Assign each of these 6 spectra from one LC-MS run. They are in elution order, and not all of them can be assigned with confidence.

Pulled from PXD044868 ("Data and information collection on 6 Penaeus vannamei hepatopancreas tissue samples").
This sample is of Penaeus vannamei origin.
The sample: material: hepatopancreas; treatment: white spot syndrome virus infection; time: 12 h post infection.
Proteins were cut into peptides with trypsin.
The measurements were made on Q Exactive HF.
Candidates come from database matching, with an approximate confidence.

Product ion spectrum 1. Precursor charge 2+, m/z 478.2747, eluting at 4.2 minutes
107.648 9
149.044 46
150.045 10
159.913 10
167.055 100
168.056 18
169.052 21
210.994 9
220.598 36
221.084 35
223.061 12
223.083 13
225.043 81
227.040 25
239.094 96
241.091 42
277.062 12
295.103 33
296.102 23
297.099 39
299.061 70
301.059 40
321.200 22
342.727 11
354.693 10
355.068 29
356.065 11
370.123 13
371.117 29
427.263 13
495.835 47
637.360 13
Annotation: none made
Match: unassigned
Precursor neutral mass: 954.535 Da

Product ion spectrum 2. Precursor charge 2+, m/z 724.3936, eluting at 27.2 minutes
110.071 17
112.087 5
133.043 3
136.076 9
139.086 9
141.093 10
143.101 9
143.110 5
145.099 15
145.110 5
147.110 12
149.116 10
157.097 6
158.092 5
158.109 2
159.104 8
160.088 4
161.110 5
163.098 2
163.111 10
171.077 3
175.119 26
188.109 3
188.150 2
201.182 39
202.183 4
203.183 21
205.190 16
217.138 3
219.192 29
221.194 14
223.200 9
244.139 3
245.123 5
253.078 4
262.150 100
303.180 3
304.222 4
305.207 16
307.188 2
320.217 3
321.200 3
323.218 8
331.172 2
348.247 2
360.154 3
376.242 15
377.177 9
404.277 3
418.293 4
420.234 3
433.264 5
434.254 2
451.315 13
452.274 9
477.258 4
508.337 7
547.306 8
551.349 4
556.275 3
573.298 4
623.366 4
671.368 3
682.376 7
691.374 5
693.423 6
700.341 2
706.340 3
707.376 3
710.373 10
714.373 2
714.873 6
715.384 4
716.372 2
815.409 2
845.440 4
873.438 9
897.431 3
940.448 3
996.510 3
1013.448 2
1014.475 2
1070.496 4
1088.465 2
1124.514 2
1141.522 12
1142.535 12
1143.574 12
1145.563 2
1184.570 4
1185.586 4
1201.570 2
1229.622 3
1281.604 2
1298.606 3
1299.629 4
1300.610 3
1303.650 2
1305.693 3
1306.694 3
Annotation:
451.315	y1
508.337	y2
623.366	y3
897.431	y5
996.510	y6
452.274	b1
551.349	b2
940.448	b5
715.384	p-H2O++
133.043	immonium C(cam)
Match: (itraq8)-FVC(cam)NDGK(itraq8) (low, 40%)
Precursor neutral mass: 1446.773 Da

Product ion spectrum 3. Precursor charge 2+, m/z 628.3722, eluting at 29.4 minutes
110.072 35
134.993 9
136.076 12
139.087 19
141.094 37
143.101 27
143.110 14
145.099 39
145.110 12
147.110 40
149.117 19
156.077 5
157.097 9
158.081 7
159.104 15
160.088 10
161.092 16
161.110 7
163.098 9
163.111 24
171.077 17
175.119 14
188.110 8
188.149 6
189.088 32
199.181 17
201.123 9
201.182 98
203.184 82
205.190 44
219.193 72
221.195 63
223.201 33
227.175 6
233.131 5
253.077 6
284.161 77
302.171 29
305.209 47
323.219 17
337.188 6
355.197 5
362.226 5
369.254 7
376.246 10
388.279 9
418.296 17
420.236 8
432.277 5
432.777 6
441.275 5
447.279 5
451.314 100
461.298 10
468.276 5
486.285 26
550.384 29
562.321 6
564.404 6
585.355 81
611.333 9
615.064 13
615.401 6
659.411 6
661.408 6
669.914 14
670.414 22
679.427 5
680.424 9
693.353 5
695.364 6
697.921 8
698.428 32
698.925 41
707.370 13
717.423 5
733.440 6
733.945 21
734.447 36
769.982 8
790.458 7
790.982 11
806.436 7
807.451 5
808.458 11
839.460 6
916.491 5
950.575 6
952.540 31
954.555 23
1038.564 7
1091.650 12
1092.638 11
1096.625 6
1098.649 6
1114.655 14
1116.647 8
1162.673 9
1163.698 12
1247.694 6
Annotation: none made
Match: unidentified
Precursor neutral mass: 1254.730 Da

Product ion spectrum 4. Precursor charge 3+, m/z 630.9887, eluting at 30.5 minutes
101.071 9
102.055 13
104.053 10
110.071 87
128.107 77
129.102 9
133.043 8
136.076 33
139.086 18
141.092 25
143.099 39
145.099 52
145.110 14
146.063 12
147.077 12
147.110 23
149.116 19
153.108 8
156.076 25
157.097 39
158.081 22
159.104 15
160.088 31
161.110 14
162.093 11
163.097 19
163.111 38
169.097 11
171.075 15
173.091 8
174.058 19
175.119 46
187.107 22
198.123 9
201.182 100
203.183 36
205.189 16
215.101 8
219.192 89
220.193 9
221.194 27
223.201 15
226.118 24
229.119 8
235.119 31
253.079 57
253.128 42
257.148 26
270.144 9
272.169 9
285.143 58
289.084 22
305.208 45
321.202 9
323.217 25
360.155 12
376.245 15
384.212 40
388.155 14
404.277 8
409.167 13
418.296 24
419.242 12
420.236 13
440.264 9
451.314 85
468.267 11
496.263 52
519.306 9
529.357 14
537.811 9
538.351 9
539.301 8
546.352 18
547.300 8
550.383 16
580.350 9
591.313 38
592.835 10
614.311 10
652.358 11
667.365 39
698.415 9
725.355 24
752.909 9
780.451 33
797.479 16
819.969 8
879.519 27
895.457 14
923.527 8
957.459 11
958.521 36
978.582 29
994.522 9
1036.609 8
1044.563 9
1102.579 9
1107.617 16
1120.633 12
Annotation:
451.314	y1
550.383	y2
537.811	y7++
652.358	y9++
174.058	b1
289.084	b2
388.155	b3
592.835	y8-H2O++
146.063	a1
360.155	a3
101.071	immonium Q
102.055	immonium E
104.053	immonium M
110.071	immonium H
305.208	tag ion
Match: (ac)-MDVAETQTGQTHVK(itraq8) (low, 55%)
Precursor neutral mass: 1889.944 Da

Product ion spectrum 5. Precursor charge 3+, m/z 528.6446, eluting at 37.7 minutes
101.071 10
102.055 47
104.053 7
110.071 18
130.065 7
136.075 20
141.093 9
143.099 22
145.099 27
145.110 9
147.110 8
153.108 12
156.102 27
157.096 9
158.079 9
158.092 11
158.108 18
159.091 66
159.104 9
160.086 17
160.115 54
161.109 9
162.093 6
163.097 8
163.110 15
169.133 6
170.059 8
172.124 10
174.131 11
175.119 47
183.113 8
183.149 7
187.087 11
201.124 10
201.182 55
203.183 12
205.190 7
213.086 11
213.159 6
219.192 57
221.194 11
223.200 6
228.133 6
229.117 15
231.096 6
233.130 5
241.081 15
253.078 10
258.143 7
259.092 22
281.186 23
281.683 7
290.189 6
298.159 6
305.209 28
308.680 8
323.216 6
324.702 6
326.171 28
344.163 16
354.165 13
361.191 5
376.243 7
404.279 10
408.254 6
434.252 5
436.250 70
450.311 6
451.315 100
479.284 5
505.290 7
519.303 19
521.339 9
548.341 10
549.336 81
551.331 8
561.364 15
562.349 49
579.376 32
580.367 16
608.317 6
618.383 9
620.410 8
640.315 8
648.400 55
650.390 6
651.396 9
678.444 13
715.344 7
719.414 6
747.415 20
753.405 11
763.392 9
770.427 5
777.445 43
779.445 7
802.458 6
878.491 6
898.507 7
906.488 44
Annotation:
451.315	y1
579.376	y2
290.189	y2++
678.444	y3
436.250	b1
549.336	b2
648.400	b3
777.445	b4
906.488	b5
561.364	y2-H2O
562.349	y2-NH3
281.683	y2-NH3++
408.254	a1
521.339	a2
620.410	a3
878.491	a5
101.071	immonium Q
102.055	immonium E
104.053	immonium M
305.209	tag ion
Match: (itraq8)-MLVEEVQK(itraq8) (fairly high, 95%)
PTMs: an iTRAQ 8-plex tag on the N-terminus and an iTRAQ 8-plex tag on K8
Elemental formula: C56[13C]14H122N16[15N]2O20S
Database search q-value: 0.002
Protein match: Cysteine--tRNA ligase, cytoplasmic (C7M84_014394, A0A3R7QHD6)
Precursor neutral mass: 1582.912 Da

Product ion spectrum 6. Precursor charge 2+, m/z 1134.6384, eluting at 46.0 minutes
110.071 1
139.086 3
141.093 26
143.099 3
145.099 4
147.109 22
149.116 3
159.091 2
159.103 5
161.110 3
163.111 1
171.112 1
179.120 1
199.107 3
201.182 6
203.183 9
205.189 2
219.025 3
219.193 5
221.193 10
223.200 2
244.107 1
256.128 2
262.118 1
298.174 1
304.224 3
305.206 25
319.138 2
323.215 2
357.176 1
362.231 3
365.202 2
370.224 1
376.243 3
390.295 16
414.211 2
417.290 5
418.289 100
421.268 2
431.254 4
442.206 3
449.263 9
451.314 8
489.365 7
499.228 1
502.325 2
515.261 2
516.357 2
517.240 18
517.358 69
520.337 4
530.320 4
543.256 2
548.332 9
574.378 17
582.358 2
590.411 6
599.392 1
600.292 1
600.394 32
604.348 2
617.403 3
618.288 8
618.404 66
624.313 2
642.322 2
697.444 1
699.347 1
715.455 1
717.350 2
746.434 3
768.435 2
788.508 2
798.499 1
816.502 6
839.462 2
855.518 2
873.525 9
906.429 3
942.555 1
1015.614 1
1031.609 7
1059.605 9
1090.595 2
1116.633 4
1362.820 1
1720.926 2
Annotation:
451.314	y1
582.358	y2
768.435	y3
839.462	y4
1720.926	y13
362.231	b1
449.263	b2
548.332	b3
746.434	b5
942.555	b7
431.254	b2-H2O
530.320	b3-H2O
421.268	a2
520.337	a3
159.091	immonium W
Match: (itraq8)-GSVPTPVTADTVAWMK(itraq8) (fairly high, 85%)
PTMs: an iTRAQ 8-plex tag on the N-terminus and an iTRAQ 8-plex tag on K16
Elemental formula: C88[13C]14H166N24[15N]2O29S
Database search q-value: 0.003
Protein match: Valine--tRNA ligase (C7M84_003401, A0A423TN50)
Precursor neutral mass: 2267.262 Da